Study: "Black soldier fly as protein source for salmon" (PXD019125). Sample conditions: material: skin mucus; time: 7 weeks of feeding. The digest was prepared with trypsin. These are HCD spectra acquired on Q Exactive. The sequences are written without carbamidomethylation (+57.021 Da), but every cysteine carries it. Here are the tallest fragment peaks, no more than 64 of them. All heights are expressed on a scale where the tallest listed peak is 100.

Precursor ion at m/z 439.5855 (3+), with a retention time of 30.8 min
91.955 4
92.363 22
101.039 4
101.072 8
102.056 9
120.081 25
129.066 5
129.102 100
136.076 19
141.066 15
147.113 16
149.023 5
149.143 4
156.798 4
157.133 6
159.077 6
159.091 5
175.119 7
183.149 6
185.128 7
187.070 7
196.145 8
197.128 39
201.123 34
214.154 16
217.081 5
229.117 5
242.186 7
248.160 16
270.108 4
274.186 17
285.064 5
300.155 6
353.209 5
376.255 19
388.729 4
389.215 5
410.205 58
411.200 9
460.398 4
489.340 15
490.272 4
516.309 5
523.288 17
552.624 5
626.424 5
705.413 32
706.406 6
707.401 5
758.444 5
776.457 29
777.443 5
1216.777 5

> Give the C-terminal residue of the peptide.
K, lysine.

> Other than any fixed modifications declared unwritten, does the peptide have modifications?
No modification to report.

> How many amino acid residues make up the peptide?
Peptide length = 12 residues.

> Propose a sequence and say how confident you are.
QLADIASELKTK
Match confidence: confident, 99%

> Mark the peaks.
147.113 -> y1; 248.160 -> y2; 376.255 -> y3; 489.340 -> y4; 705.413 -> y6; 353.209 -> y6 2+; 776.457 -> y7; 388.729 -> y7 2+; 129.102 -> y1-H2O; 758.444 -> y7-H2O; 410.205 -> b4-H2O; 523.288 -> b5-H2O; 101.072 -> a1; 214.154 -> a2; 300.155 -> int LAD; 102.056 -> Imm-E

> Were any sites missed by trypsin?
Missed cleavages: 1; C-terminal to K10.

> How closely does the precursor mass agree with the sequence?
Calc. m/z 439.5855, error 0.0 ppm.